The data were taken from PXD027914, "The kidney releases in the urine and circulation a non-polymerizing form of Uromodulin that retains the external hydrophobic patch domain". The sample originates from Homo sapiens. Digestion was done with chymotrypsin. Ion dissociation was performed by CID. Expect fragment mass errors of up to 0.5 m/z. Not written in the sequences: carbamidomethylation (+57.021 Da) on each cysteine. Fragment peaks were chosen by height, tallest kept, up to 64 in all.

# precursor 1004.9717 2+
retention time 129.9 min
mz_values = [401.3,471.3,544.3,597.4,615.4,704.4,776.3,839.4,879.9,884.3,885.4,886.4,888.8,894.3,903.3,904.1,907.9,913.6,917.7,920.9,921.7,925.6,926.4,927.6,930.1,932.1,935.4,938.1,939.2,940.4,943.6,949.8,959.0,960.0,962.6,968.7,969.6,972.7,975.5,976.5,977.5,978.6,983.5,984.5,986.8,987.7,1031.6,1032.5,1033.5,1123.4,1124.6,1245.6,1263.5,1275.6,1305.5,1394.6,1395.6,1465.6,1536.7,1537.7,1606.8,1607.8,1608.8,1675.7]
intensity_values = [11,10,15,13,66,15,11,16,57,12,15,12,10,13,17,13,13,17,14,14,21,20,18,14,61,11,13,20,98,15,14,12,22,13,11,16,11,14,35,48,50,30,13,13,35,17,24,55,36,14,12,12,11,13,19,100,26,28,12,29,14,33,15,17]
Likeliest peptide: SVFPLAPCCGDTPSSTVTL [0.90]
Molecular formula: C86H137N21O30S2
Monoisotopic mass: 2007.9282 Da
Error: +0.3 ppm
Share of listed intensity explained: 32%
Bonds covered: 5 of 18
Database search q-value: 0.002
Cleavage: one end was not made by the enzyme
Order taken from the database: S1-F3, P4-L5, P7-C9, G10-T12, P13-L19
Peak identities: 1394.6 (y13); 615.4 (b6); 1032.5 (b9); 977.5 (y10); 1033.5 (b9 M+1); 978.6 (y10 M+1); 1465.6 (y14); 1395.6 (y13 M+1); 1305.5 (b12); 1675.7 (y16); 704.4 (y7); 544.3 (b5); 597.4 (b6-H2O)